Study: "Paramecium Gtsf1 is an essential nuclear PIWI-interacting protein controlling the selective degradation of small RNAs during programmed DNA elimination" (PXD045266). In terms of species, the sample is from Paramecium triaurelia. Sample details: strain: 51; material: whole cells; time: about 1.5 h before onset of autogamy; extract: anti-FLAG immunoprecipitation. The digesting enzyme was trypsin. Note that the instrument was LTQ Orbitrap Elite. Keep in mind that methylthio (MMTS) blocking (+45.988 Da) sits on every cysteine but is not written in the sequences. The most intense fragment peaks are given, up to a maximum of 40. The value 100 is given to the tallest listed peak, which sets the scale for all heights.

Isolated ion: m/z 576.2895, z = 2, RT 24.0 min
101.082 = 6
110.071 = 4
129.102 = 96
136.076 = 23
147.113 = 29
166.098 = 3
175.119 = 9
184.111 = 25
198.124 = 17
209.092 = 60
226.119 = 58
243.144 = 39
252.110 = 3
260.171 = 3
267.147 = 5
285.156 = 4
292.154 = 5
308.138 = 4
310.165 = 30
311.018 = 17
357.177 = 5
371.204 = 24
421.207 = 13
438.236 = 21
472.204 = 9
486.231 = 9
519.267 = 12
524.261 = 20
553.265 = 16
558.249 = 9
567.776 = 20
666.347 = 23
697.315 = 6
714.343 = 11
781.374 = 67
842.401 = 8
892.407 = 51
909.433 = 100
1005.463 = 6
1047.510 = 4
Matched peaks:
mz,ion
909.43,y7
129.10,y1-H2O
781.37,y6
226.12,b2-NH3
892.41,y7-NH3
243.14,b2
147.11,y1
371.20,b3
136.08,immonium Y
666.35,y5
438.24,y3
567.78,parent-NH3++
553.27,y4
421.21,y3-NH3
519.27,y8++
714.34,b6
486.23,b4
472.20,int. QDLD
842.40,b7
697.32,b6-NH3
1005.46,b8
357.18,int. QDL
Proposed peptide: NKQDLDQYK
Posterior probability: 0.99
Modified residues: none
Monoisotopic mass: 1150.5619 Da
Error: +2.3 ppm
Explained intensity: 74%
Order not fixed by the main ion series: none